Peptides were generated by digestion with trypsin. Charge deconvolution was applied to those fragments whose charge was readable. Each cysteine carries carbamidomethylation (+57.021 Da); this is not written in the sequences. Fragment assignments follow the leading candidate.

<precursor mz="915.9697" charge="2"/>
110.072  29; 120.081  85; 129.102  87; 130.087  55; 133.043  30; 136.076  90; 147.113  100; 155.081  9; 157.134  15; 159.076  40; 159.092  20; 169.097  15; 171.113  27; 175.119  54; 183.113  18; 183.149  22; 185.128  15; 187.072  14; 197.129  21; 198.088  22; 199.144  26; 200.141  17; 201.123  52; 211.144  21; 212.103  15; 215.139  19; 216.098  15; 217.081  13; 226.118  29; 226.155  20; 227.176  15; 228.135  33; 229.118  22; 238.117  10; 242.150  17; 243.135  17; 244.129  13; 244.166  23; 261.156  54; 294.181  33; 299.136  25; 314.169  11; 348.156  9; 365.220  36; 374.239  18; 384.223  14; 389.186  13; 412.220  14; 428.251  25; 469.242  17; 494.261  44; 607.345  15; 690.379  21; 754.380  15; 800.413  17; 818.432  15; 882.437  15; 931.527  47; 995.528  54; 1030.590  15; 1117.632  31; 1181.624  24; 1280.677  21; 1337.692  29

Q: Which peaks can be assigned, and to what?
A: y1 (147.11) | y2 (294.18) | y3 (365.22) | y4 (494.26) | y5 (607.35) | y6 (754.38) | y7 (882.44) | y8 (995.53) | y10 (1181.62) | b2 (171.11) | y1-H2O (129.10) | y1-NH3 (130.09) | y6-CH4SO (690.38) | y8-CH4SO (931.53) | y9-CH4SO (1030.59) | y10-CH4SO (1117.63) | b5-H2O (412.22) | b6-H2O (469.24) | a3 (244.17) | GTG-H2O internal (198.09) | GTG internal (216.10) | IEA internal (314.17) | EAF internal (348.16) | LQM(ox) internal (389.19) | SVLQ internal (428.25) | imm(F) (120.08) | imm(Y) (136.08)

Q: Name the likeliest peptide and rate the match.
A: LGTGTGYSVLQM(ox)IEAFK, probability 0.99

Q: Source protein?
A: UDP-glucose 4-epimerase (LOC118277511, A0A9R0EYD9, Spodoptera frugiperda), residues 286 to 302 (shared; other genes: 1).